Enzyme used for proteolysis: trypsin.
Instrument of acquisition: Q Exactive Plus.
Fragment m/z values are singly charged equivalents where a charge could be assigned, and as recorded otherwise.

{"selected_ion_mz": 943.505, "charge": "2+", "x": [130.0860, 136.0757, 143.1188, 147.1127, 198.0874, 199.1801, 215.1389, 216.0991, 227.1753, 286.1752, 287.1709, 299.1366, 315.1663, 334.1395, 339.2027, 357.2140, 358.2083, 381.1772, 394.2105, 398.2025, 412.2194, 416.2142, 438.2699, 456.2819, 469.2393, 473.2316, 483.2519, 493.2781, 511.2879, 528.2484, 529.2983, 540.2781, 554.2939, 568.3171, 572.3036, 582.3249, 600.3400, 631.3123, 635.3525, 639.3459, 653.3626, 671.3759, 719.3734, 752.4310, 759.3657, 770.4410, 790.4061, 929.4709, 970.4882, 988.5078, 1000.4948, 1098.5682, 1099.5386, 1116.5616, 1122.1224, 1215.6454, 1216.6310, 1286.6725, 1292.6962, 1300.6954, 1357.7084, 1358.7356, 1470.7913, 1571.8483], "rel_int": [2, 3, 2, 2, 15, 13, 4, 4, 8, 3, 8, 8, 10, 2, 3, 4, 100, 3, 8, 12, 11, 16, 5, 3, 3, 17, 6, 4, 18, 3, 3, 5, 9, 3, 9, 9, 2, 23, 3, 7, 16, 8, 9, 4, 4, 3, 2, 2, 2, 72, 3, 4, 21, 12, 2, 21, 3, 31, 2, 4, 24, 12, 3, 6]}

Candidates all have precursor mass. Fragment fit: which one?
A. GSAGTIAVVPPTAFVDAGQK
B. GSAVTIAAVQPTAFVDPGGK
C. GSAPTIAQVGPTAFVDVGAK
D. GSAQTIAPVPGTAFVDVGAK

Option B, GSAVTIAAVQPTAFVDPGGK. b and y ions with a match: 2 for A, 20 for B, 2 for C and 2 for D.

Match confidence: near certain
Fragment matches:
147.1127 → y1
358.2083 → y4
473.2316 → y5
572.3036 → y6
719.3734 → y7
790.4061 → y8
988.5078 → y10
1116.5616 → y11
1215.6454 → y12
1286.6725 → y13
1357.7084 → y14
1470.7913 → y15
1571.8483 → y16
216.0991 → b3
315.1663 → b4
416.2142 → b5
529.2983 → b6
600.3400 → b7
671.3759 → b8
770.4410 → b9
130.0860 → y1-NH3
554.2939 → y6-H2O
970.4882 → y10-H2O
1098.5682 → y11-H2O
1099.5386 → y11-NH3
198.0874 → b3-H2O
398.2025 → b5-H2O
511.2879 → b6-H2O
582.3249 → b7-H2O
653.3626 → b8-H2O
752.4310 → b9-H2O
287.1709 → a4
215.1389 → internal TI
286.1752 → internal TIA
357.2140 → internal TIAA
631.3123 → internal PTAFVD